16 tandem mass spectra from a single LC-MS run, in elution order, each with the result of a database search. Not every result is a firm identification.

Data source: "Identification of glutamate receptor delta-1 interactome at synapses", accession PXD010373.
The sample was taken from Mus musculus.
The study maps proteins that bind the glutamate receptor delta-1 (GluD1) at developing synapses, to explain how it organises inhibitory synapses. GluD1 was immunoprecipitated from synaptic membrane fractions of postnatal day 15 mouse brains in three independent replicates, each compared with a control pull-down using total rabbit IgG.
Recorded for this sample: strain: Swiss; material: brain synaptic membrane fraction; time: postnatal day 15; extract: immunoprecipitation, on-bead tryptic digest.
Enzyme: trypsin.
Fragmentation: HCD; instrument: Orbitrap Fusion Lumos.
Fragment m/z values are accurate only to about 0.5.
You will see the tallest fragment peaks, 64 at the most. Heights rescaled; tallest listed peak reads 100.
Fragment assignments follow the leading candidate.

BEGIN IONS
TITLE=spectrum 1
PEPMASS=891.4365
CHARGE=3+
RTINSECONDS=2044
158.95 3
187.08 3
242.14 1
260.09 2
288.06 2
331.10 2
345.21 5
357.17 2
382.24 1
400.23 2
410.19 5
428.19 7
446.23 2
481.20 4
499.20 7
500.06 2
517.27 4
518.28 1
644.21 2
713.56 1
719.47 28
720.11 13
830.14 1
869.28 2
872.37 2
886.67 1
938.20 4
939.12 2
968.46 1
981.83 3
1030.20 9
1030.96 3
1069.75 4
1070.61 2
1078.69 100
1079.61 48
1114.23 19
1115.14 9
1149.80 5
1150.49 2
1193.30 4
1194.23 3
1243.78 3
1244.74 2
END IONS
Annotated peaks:
345.21 y3 +GIR
938.20 y17(2+)
981.83 y18(2+) +S
1030.20 y19(2+) +P
1078.69 y20(2+) +P
719.47 y20(3+)
1114.23 y21(2+) +A
1149.80 y22(2+) +A
1243.78 y24(2+) +TS
187.08 b2 +SV
446.23 b5 +TSA
517.27 b6 +A
1069.75 y20-H2O(2+)
357.17 b4-H2O
428.19 b5-H2O
499.20 b6-H2O
500.06 b6-H2O 13C
518.28 b6 13C
Candidate peptides:
1) SVTSAAPPSPATTHQHSLEEPSN[+0.9840]GIR (0.85)

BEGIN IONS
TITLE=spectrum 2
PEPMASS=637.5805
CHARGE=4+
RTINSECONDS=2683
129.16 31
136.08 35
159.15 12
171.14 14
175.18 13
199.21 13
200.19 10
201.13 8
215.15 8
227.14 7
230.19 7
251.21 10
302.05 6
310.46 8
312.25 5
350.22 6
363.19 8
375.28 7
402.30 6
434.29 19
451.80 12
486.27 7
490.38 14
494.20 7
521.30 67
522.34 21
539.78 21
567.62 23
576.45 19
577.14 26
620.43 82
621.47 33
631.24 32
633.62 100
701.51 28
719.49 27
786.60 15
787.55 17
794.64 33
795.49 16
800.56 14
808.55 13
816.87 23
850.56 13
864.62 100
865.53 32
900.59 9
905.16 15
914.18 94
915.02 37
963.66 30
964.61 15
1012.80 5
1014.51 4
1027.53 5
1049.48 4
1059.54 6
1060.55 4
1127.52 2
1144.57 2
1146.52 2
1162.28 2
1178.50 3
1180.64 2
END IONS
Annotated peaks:
175.18 y1 +R
363.19 y3 +ST
434.29 y4 +A
521.30 y5 +S
620.43 y6 +V
719.49 y7 +V
230.19 b2 +TQ
402.30 b7(2+)
1049.48 b9 +FV
1178.50 b10 +E
864.62 b15(2+)
914.18 b16(2+) +V
963.66 b17(2+) +V
701.51 y7-H2O
350.22 b3-NH3
486.27 b4-H2O
905.16 b16-H2O(2+)
800.56 b14(2+) or y8-H2O
522.34 y5 13C
621.47 y6 13C
Candidate peptides:
1) TQHHVEAFVEHLNGQVVVSASTR with an M+2 precursor (0.98)

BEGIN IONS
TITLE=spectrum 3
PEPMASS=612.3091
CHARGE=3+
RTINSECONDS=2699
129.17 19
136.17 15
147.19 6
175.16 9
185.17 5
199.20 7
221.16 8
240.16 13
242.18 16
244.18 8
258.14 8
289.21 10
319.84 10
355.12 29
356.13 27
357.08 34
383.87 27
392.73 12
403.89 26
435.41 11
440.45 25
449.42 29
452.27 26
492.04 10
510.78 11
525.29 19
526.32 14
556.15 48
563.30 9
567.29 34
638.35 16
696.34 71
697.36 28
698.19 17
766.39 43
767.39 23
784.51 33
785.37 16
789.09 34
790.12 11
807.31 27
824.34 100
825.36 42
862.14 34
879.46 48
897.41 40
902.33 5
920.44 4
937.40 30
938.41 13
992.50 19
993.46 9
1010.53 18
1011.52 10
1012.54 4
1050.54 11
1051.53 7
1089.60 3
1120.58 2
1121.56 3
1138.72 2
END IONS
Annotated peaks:
175.16 y1 +R
289.21 y2 +N
452.27 y3 +Y
567.29 y4 +D
696.34 y5 +E
824.34 y6 +Q
937.40 y7 +L
1050.54 y8 +L
789.09 y12(2+)
258.14 b2 +EQ
784.51 b6
392.73 b6(2+)
897.41 b7 +L
449.42 b7(2+)
1010.53 b8 +L
1138.72 b9 +Q
807.31 y6-NH3
920.44 y7-NH3
240.16 b2-H2O
525.29 b4-H2O
638.35 b5-H2O
766.39 b6-H2O
879.46 b7-H2O
440.45 b7-H2O(2+)
1120.58 b9-H2O
1121.56 b9-NH3
136.17 Imm-Y
697.36 y5 13C
785.37 b6 13C
825.36 y6 13C
938.41 y7 13C
1011.52 b8 13C
1051.53 y8 13C
Candidate peptides:
1) EQERLQLLQEDYNR with an M+1 precursor (0.99)

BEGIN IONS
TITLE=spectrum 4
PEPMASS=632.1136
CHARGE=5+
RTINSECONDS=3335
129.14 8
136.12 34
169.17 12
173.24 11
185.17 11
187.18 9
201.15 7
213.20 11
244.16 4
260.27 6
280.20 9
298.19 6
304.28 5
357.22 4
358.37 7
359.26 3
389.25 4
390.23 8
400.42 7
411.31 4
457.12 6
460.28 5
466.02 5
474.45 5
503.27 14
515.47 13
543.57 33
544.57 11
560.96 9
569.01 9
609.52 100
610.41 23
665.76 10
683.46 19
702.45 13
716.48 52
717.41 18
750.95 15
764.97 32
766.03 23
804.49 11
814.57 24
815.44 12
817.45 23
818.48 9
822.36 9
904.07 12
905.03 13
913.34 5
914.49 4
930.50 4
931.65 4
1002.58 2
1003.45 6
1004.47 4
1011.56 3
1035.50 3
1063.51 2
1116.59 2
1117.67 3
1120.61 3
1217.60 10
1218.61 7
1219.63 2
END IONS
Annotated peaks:
304.28 y2 +ER
716.48 y6
1063.51 y9 +PHL
1120.61 y10 +G
560.96 y10(2+)
1217.60 y11 +P
665.76 y12(2+) +I
814.57 y15(2+) +PVT
543.57 y15(3+)
466.02 b4
822.36 b8
569.01 b11(2+) +KEG
683.46 b14(2+) +DGG
764.97 b15(2+) +Y
913.34 b18(2+) +PVT
503.27 y4-NH3
609.52 b18(3+) or y11(2+)
804.49 b16-H2O(2+) or b8-H2O
136.12 Imm-Y
717.41 y6 13C
1218.61 y11 13C
Candidate peptides:
1) EQHAN[+0.9840]GALKEGDGGYPVTIPGPHLPVSEER with an M+1 precursor (0.90)

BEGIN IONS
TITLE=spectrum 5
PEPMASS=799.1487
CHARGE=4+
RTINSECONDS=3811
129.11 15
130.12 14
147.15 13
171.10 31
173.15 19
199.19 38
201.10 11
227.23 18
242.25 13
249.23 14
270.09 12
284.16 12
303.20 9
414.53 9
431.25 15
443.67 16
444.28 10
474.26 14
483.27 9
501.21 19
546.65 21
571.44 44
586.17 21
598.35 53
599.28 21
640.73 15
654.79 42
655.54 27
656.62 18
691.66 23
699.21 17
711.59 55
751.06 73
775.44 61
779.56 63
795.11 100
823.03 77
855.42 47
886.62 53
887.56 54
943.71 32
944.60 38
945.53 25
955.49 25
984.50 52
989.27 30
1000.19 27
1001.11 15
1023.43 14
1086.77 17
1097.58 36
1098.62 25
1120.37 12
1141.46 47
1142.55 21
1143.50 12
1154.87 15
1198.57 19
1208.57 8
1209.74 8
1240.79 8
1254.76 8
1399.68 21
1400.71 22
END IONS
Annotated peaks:
886.62 y8
443.67 y8(2+)
1023.43 y9 +H
1209.74 y11 +AD
751.06 y14(2+) +PPP
779.56 y15(2+) +G
823.03 y16(2+) +S
943.71 y18(2+) +LQ
1000.19 y19(2+) +L
1120.37 y21(2+) +HC
1240.79 y23(2+) +LQ
414.53 b7(2+)
955.49 b8 +Q
598.35 b10(2+) +HC
654.79 b11(2+) +L
711.59 b12(2+) +L
775.44 b13(2+) +Q
944.60 b17(2+)
1154.87 b21(2+)
129.11 a1
501.21 y14(3+) or y4-NH3
546.65 b14(3+) or b9(2+)
Candidate peptides:
1) RGEIEELQHCLLQSGPPPADHPEAAETLR (0.99)

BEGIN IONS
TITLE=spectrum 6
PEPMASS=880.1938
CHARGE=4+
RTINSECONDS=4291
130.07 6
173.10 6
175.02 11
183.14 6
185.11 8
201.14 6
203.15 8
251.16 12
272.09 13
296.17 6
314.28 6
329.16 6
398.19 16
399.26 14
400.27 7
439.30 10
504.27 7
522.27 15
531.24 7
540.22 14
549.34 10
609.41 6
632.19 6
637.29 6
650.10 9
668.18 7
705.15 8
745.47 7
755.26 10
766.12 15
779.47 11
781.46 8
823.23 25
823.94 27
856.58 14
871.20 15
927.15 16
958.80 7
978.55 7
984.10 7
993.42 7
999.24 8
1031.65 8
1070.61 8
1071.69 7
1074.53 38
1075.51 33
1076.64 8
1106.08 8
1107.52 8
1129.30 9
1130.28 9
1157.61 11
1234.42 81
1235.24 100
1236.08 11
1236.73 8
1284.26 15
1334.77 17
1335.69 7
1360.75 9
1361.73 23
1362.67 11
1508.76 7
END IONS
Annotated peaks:
175.02 y1 +R
272.09 y2 +P
609.41 y5 +HSL
978.55 y8 +IQQ
1235.24 y10 +EQ
1129.30 y19(2+)
1234.42 y21(2+) +PI
823.23 y21(3+)
203.15 b2 +TT
549.34 b6
650.10 b7 +T
185.11 b2-H2O
531.24 b6-H2O
632.19 b7-H2O
1236.08 y10 13C
Candidate peptides:
1) TTSSTATAQTVPIDSFHSLSFTEQIQQHSLPR with an M+2 precursor (0.55)
2) TTSSTATAQTVPIDSFHSLSFTEQ[+0.9840]IQQHSLPR with an M+1 precursor (0.25)
Either deamidation, or the instrument picked a heavier isotope.

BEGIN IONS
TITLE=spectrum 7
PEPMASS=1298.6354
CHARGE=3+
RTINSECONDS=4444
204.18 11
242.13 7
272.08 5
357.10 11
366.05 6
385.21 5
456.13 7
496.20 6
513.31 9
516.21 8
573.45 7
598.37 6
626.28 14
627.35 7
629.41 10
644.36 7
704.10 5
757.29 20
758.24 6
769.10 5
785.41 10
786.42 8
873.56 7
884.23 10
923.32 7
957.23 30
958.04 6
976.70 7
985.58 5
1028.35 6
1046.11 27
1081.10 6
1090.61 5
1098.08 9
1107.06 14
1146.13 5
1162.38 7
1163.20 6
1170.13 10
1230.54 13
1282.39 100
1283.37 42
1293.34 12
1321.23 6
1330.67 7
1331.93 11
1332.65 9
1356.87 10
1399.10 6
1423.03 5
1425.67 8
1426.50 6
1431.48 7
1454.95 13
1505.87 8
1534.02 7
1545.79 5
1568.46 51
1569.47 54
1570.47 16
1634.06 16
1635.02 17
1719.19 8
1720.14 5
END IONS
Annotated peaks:
785.41 y6
629.41 y10(2+)
957.23 y17(2+)
1107.06 y21(2+)
1282.39 y25(2+)
1331.93 y26(2+) +V
1425.67 y28(2+) +GM
1568.46 y31(2+) +PMG
1046.11 y31(3+)
1634.06 y32(2+) +M
1719.19 y34(2+) +GL
242.13 b2 +IQ
357.10 b3 +D
456.13 b4 +V
513.31 b5 +G
626.28 b6 +L
757.29 b7 +M
1230.54 b12
1098.08 y21-H2O(2+)
496.20 b5-NH3
598.37 a6
627.35 b6 13C
758.24 b7 13C
Candidate peptides:
1) IQDVGLMPMGGMVPGPVSAAAPASEAAEEEDVPKQKER with an M+2 precursor (0.80)
2) IQDVGLMPMGGMVPGPVSAAAPASEAAEEEDVPKQ[+0.9840]KER with an M+1 precursor (0.10)
Either deamidation, or the instrument picked a heavier isotope.

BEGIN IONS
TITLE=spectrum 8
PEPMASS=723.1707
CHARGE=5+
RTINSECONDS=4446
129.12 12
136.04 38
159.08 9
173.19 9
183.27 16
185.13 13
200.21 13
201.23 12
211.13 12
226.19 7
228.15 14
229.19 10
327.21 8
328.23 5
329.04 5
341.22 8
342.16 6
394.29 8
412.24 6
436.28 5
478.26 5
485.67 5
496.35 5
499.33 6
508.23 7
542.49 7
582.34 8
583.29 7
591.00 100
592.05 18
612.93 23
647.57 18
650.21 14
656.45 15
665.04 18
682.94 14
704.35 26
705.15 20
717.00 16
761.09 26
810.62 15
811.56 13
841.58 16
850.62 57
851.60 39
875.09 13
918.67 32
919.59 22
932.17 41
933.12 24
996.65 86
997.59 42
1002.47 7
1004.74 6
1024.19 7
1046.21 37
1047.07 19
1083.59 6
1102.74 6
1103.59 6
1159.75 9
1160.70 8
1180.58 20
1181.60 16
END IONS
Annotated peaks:
478.26 y4
485.67 y9(2+)
1083.59 y10 +I
542.49 y10(2+)
1180.58 y11 +P
591.00 y11(2+)
647.57 y12(2+) +L
704.35 y13(2+) +N
761.09 y14(2+) +L
810.62 y15(2+) +V
875.09 y16(2+) +E
850.62 b15(2+)
932.17 b16(2+) +Y
996.65 b17(2+) +E
665.04 b17(3+)
1046.21 b18(2+) +V
1102.74 b19(2+) +L
1159.75 b20(2+) +N
129.12 y1-H2O
918.67 b8-H2O
136.04 Imm-Y
919.59 b8-H2O 13C
1181.60 y11 13C
Candidate peptides:
1) KEVEKKPPMMSIDDAYEVLNLPIGQGLHDESK with an M+1 precursor (0.90)

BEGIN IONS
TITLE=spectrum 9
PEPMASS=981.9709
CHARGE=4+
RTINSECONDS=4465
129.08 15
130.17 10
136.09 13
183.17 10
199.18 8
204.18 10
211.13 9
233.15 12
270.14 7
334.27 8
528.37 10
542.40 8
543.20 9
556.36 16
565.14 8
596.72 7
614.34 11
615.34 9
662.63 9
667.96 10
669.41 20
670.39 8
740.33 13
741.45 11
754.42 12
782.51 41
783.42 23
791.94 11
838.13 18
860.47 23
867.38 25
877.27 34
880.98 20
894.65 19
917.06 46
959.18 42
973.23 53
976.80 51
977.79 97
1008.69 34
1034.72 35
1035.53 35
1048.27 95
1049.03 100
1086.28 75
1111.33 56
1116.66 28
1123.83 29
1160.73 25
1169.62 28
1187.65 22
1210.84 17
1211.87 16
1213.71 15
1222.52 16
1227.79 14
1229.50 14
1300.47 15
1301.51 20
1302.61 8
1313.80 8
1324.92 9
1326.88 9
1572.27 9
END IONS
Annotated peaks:
204.18 y2 +GK
614.34 y6
959.18 y16(2+)
1187.65 y20(2+)
1300.47 y22(2+) +PE
973.23 y25(3+) +SDN
1048.27 y27(3+) +PE
1123.83 y29(3+) +LI
1169.62 y30(3+) +H
556.36 b5
669.41 b6 +L
782.51 b7 +I
1210.84 b11
1324.92 b12 +N
1086.28 b19(2+)
129.08 y1-H2O
596.72 b11-H2O(2+)
233.15 a2
528.37 a5
1008.69 y17(2+) or b9
136.09 Imm-Y
670.39 b6 13C
783.42 b7 13C
1211.87 b11 13C
Candidate peptides:
1) FISAHLIPESDNPEDDKVYFFFRENAIDGEHSGK with an M+1 precursor (0.90)

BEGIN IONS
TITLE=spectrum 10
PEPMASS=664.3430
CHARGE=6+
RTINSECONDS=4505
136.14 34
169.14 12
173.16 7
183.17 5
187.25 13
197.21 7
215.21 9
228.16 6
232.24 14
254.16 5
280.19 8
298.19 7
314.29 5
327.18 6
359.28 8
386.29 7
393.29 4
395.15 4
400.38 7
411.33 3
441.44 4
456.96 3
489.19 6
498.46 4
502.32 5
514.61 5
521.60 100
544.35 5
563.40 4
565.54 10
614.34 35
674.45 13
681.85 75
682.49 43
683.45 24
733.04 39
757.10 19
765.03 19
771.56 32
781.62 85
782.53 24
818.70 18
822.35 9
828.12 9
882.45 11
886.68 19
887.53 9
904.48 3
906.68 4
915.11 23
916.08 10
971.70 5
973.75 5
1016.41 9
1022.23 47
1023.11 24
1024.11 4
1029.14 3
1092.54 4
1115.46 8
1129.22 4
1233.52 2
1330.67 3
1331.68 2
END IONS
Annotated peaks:
359.28 y3 +ALR
565.54 y9(2+)
771.56 y13(2+)
828.12 y14(2+) +L
973.75 y17(2+) +GPH
1022.23 y18(2+) +P
681.85 y18(3+)
1129.22 y20(2+) +TI
818.70 y22(3+) +PV
1115.46 y31(3+)
395.15 b3 +EQH
822.35 b8
765.03 b15(2+)
1233.52 b12-H2O
904.48 b18-H2O(2+)
136.14 Imm-Y
Candidate peptides:
1) EQHAN[+0.9840]GALKEGDGGYPVTIPGPHLPVSEERWALDALR (0.25)
2) EQHANGALKEGDGGYPVTIPGPHLPVSEERWALDALR with an M+1 precursor (0.05)
Either deamidation, or the instrument picked a heavier isotope.

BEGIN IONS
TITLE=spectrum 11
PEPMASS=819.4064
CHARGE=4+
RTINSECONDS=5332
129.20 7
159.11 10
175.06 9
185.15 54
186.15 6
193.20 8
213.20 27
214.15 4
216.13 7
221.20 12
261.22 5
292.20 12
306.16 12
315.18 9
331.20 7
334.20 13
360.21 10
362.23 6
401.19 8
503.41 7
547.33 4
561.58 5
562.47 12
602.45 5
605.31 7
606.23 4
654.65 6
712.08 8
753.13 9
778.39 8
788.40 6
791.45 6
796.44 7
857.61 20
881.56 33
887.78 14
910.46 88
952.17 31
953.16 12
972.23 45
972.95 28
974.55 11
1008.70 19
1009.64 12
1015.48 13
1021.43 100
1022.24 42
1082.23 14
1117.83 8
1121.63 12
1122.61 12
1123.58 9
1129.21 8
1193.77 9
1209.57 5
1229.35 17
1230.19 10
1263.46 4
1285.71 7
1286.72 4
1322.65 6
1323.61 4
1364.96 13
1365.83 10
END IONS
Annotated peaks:
261.22 y2 +NK
362.23 y3 +T
605.31 y6 +AGD
791.45 y8 +SV
503.41 y10(2+) +VD
1263.46 y12 +EE
952.17 y18(2+)
1129.21 y21(2+) +TDH
1193.77 y22(2+) +E
1229.35 y23(2+) +A
881.56 y25(3+) +AL
1364.96 y26(2+) +S
910.46 y26(3+)
972.23 y27(3+) +W
213.20 b2 +VI
360.21 b3 +F
129.20 y1-H2O
185.15 a2
753.13 y14(2+) or y21(3+)
857.61 y24(3+) or b23(3+)
1021.43 y19(2+) or y28(3+)
159.11 Imm-W
Candidate peptides:
1) VIFWSALAETDHLNGDLKEEVDSVAGDTNK with an M+1 precursor (0.95)

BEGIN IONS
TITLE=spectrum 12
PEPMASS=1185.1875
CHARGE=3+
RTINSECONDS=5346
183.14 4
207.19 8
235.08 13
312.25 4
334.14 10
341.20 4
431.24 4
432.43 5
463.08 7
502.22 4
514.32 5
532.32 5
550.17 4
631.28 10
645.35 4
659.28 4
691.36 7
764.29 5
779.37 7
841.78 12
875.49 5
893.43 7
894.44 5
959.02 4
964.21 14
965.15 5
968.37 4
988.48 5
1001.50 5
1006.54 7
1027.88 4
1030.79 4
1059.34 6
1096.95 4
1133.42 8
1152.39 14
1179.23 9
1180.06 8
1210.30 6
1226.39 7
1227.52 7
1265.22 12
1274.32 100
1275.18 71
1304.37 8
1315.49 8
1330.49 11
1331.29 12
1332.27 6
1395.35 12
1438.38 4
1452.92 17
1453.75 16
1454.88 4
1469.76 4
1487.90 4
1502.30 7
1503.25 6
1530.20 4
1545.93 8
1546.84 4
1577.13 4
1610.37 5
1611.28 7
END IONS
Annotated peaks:
691.36 y6
779.37 y13(2+)
1001.50 y17(2+)
1152.39 y20(2+) +ADD
1274.32 y22(2+) +PF
1330.49 y23(2+) +I
1395.35 y24(2+) +E
1452.92 y25(2+) +D
1502.30 y26(2+) +V
1545.93 y27(2+) +S
1610.37 y28(2+) +E
235.08 b2 +SF
334.14 b3 +V
463.08 b4 +E
550.17 b5 +S
764.29 b7 +VD
893.43 b8 +E
1006.54 b9 +I
1265.22 y22-H2O(2+)
532.32 b5-H2O
631.28 b6-H2O
875.49 b8-H2O
988.48 b9-H2O
207.19 a2
1179.23 precursor-H2O(3+)
894.44 b8 13C
Candidate peptides:
1) SFVESVDEIPFADDVEDTYDDKTEDSSLQEK with an M+1 precursor (0.70)

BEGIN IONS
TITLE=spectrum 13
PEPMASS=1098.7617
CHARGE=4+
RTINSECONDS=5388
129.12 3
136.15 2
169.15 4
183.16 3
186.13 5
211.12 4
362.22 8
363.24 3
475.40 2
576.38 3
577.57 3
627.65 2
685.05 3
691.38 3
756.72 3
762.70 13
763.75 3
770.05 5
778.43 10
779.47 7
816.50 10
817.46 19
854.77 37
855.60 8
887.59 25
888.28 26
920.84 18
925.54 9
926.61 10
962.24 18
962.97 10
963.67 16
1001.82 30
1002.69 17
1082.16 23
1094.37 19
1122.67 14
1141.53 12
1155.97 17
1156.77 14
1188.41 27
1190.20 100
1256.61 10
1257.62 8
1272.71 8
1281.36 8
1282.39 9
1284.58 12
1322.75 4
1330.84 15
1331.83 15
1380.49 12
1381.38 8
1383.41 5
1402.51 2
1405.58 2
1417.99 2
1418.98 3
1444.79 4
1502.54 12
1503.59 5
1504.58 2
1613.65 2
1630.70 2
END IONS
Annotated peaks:
362.22 y3 +SQK
475.40 y4 +L
576.38 y5 +T
691.38 y6 +D
778.43 y7 +S
925.54 y8 +F
1141.53 y10 +DT
1256.61 y11 +D
1502.54 y13 +DM
1630.70 y14 +Q
685.05 b11(2+)
770.05 b13(2+) +GI
962.24 b17(2+)
762.70 b20(3+) +PHQ
1281.36 b22(2+) +YI
854.77 b22(3+)
1330.84 b23(2+) +V
887.59 b23(3+)
1380.49 b24(2+) +V
920.84 b24(3+)
1001.82 b26(3+) +QD
1155.97 b30(3+)
129.12 y1-H2O
1613.65 y14-NH3
136.15 Imm-Y
363.24 y3 13C
1257.62 y11 13C
1503.59 y13 13C
Candidate peptides:
1) ASEDWWEGRHNGIDGLVPHQYIVVQDMDDTFSDTLSQK with an M+3 precursor (0.85)
2) ASEDWWEGRHN[+0.9840]GIDGLVPHQYIVVQDMDDTFSDTLSQK with an M+2 precursor (0.10)
Either deamidation, or the instrument picked a heavier isotope.

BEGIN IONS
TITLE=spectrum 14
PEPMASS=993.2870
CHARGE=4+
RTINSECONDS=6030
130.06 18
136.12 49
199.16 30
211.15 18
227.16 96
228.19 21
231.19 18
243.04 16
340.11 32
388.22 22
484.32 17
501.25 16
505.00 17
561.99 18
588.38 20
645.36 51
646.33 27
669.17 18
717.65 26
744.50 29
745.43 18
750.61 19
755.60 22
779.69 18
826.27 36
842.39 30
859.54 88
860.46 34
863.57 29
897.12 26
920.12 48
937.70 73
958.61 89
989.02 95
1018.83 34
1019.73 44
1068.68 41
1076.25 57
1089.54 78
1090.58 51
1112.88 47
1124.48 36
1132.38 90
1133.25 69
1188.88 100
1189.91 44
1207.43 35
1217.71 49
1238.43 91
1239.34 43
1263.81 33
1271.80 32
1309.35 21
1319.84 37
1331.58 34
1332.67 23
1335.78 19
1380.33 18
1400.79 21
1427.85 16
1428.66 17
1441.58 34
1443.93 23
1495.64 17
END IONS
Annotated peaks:
388.22 y3 +LQK
501.25 y4 +L
588.38 y5 +S
645.36 y6 +G
744.50 y7 +V
859.54 y8 +D
958.61 y9 +V
1089.54 y10 +M
1217.71 y12 +GA
1332.67 y13 +N[+0.9840]
1495.64 y14 +Y
1112.88 y31(3+)
227.16 b2 +LL
717.65 b20(3+)
1132.38 b21(2+) +L
1188.88 b22(2+) +I
1238.43 b23(2+) +V
1319.84 b24(2+) +Y
937.70 b26(3+) +N[+0.9840]G
1441.58 b27(2+) +A
130.06 y1-NH3
484.32 y4-NH3
842.39 y8-NH3
199.16 a2
136.12 Imm-Y
646.33 y6 13C
745.43 y7 13C
860.46 y8 13C
1090.58 y10 13C
Candidate peptides:
1) LLLPTPTIKQESKDGEENVGLIVYN[+0.9840]GAMVDVGSLLQK (0.55)
2) LLLPTPTIKQESKDGEENVGLIVYNGAMVDVGSLLQK with an M+1 precursor (0.40)

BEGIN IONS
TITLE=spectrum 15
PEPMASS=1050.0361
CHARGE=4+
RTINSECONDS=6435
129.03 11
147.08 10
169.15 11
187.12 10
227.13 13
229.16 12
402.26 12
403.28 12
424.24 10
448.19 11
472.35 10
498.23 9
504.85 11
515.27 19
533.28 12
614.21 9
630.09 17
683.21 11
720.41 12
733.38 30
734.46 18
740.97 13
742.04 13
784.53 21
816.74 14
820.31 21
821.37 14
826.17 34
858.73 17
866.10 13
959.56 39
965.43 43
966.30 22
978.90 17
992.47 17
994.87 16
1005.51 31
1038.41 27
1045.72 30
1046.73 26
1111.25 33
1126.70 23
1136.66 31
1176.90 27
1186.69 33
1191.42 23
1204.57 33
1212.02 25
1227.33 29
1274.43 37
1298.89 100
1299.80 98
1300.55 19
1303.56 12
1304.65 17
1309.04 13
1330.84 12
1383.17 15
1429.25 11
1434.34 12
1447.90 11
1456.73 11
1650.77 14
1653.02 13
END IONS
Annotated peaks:
147.08 y1 +K
448.19 y3 +WD
733.38 y6 +PTS
820.31 y7 +S
1005.51 y9 +NA
1204.57 y11 +AQ
1303.56 y12 +V
1227.33 y35(3+)
1309.04 y37(3+) +MN
472.35 b9(2+)
1456.73 b14
1650.77 b16 +PP
826.17 b16(2+)
1111.25 b21(2+)
129.03 y1-H2O
1330.84 b26-H2O(2+)
1038.41 y20(2+) or b10-H2O
734.46 y6 13C
821.37 y7 13C
Candidate peptides:
1) SPSMNISEPISVTLPPRVSEVIGTVSNTVAQNASPTSWDK with an M+1 precursor (0.85)

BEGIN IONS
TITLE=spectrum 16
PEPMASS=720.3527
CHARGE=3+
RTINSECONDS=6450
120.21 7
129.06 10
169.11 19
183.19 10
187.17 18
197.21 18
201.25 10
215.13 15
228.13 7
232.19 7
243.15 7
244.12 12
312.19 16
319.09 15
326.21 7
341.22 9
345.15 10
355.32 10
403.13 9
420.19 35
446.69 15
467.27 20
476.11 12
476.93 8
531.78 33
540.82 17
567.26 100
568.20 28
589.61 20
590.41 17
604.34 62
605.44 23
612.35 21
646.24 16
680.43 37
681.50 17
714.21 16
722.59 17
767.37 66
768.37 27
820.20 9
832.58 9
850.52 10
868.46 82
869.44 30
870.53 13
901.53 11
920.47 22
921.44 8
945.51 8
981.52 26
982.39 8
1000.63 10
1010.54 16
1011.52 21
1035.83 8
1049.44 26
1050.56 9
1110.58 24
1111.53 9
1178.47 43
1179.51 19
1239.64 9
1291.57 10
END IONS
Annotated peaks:
232.19 y2 +GR
319.09 y3 +S
420.19 y4 +T
567.26 y5 +F
680.43 y6 +L
767.37 y7 +S
868.46 y8 +T
981.52 y9 +L
1110.58 y10 +E
1239.64 y11 +E
244.12 b2 +SR
345.15 b3 +T
920.47 b8
1049.44 b9 +E
1178.47 b10 +E
589.61 b10(2+)
1291.57 b11 +L
646.24 b11(2+)
215.13 y2-NH3
403.13 y4-NH3
612.35 b6-H3PO4
355.32 b7-H3PO4(2+)
540.82 b10-H3PO4(2+)
850.52 y15-H2O(2+) or y8-H2O
120.21 Imm-F
568.20 y5 13C
681.50 y6 13C
768.37 y7 13C
869.44 y8 13C
921.44 b8 13C
982.39 y9 13C
1050.56 b9 13C
1111.53 y10 13C
1179.51 b10 13C
Candidate peptides:
1) SRTPTS[+79.9663]PLEELTSLFTSGR (0.65)
2) SRTPT[+79.9663]SPLEELTSLFTSGR (0.20)
3) SRT[+79.9663]PTSPLEELTSLFTSGR (0.10)
Same sequence; the site is what is uncertain.